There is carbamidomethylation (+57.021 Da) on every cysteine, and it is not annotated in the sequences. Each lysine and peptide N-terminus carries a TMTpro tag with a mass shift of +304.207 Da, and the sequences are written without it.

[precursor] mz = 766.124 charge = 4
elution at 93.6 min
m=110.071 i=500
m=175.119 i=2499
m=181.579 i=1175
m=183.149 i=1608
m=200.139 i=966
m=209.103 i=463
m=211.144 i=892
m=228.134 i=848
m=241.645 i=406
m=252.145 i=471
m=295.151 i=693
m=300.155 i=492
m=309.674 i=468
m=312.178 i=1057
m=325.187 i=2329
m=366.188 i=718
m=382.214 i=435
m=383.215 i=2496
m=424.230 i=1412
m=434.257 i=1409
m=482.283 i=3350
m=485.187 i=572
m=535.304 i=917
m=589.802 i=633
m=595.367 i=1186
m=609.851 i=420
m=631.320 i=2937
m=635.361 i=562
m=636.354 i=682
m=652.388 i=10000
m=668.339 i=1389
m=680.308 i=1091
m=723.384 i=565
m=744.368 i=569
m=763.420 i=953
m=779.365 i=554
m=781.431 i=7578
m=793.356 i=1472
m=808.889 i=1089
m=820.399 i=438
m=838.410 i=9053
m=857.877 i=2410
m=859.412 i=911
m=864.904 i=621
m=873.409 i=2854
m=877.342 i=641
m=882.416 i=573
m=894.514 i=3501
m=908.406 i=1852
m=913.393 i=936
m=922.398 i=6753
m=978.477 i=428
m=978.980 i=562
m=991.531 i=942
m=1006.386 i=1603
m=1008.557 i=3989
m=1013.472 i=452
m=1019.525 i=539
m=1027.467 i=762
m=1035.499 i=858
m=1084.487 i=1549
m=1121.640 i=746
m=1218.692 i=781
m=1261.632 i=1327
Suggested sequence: ETTSDPSRT(ph)PEEEPLNLEGLVAHR
Certainty: 95%
Also possible: none in contention
PTMs: phosphorylation on T9
Chemical formula: C120[13C]7H207N34[15N]2O49P
Theoretical neutral mass: 3060.4726 Da
Share of listed intensity explained: 88%
Cleavages seen: 20 of 23
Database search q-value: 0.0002
Source protein: Tensin-1 (Tns1, E9Q0S6)
Order not shown by the fragments: P6-R8, P10-E11
Annotated peaks:
| m/z | ion |
|---|---|
| 110.071 | immonium H |
| 175.119 | y1 |
| 183.149 | internal-PL-CO |
| 200.139 | internal-LN-CO |
| 209.103 | internal-AH |
| 211.144 | internal-PL |
| 228.134 | internal-LN |
| 241.645 | y4 2+ |
| 295.151 | y2-NH3 |
| 300.155 | internal-LEG |
| 312.178 | y2 |
| 325.187 | internal-PLN |
| 366.188 | y3-NH3 |
| 382.214 | y7-H2O 2+ |
| 383.215 | y3 |
| 434.257 | b1 |
| 482.283 | y4 |
| 485.187 | internal-PEEE |
| 535.304 | b2 |
| 589.802 | b8 2+ |
| 595.367 | y5 |
| 609.851 | y11 2+ |
| 631.320 | b9-H3PO4 2+ |
| 635.361 | y6-NH3 |
| 636.354 | b3 |
| 652.388 | y6 |
| 680.308 | b9 2+ |
| 723.384 | b4 |
| 744.368 | b11-H3PO4 2+ |
| 763.420 | y7-H2O |
| 781.431 | y7 |
| 793.356 | b11 2+ |
| 808.889 | b12-H3PO4 2+ |
| 820.399 | b5-H2O |
| 838.410 | b5 |
| 857.877 | b12 2+ |
| 873.409 | b13-H3PO4 2+ |
| 894.514 | y8 |
| 913.393 | b13-H2O 2+ |
| 922.398 | b13 2+ |
| 978.477 | b15-H3PO4 2+ |
| 978.980 | b15-H3PO4 2+ isotope |
| 991.531 | y9-NH3 |
| 1008.557 | y9 |
| 1027.467 | b15 2+ |
| 1035.499 | b16-H3PO4 2+ |
| 1084.487 | b16 2+ |
| 1121.640 | y10 |
| 1218.692 | y11 |
| 1261.632 | b9-H3PO4 |

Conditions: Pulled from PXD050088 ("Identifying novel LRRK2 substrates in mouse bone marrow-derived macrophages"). The sample was prepared from Mus musculus. Sample conditions: material: bone marrow-derived macrophages. Enzyme used for proteolysis: trypsin. Instrument: Orbitrap Eclipse, HCD.